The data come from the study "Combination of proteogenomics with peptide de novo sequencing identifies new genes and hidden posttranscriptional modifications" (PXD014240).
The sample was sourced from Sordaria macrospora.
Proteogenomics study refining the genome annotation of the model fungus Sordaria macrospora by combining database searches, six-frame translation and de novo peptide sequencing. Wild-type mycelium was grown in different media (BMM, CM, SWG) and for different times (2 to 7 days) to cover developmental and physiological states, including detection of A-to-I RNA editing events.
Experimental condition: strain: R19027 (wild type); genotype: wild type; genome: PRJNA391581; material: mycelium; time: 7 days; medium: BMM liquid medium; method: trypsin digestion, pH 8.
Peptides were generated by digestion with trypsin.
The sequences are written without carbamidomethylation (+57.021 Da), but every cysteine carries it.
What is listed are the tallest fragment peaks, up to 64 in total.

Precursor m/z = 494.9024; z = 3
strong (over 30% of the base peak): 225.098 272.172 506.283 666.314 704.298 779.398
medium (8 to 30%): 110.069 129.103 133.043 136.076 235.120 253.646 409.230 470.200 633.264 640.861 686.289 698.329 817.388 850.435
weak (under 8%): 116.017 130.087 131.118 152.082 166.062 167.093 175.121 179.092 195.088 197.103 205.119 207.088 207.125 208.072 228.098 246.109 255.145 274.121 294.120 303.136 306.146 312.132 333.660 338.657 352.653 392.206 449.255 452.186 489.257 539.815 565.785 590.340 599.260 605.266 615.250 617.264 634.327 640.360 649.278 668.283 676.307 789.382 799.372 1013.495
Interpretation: SHSSAYALCPHPR
P(correct): 99%
Theoretical neutral mass: 1481.6834 Da | Bond coverage: 11 of 12 | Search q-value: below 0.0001 | Source protein: Dipeptidase (SMACR_06589, A0A8S8ZTT7) | Protein positions: 341-353 | Taxon: Sordaria macrospora
Assigned peaks: 506.283 -> y4 | 666.314 -> y5 | 704.298 -> b7 | 225.098 -> b2 | 779.398 -> y6 | 272.172 -> y2 | 133.043 -> Imm-C(cam) | 850.435 -> y7 | 136.076 -> Imm-Y | 633.264 -> b6 | 686.289 -> b7-H2O | 817.388 -> b8 | 110.069 -> Imm-H | 235.120 -> PH internal | 253.646 -> y4 2+ | 698.329 -> y12 2+ | 409.230 -> y3 | 470.200 -> b5 | 175.121 -> y1 | 452.186 -> b5-H2O | 333.660 -> y5 2+ | 197.103 -> a2 | 255.145 -> y2-NH3 | 615.250 -> b6-H2O | 228.098 -> SSA-H2O internal | 1013.495 -> y8 | 312.132 -> b3 | 799.372 -> b8-H2O | 676.307 -> a7 | 605.266 -> a6 | 205.119 -> y3 2+ | 246.109 -> SSA internal | 294.120 -> b3-H2O | 207.125 -> PH-CO internal | 207.088 -> b2-H2O | 352.653 -> b7 2+ | 392.206 -> y3-NH3 | 489.257 -> y4-NH3 | 274.121 -> LC internal | 306.146 -> AYA internal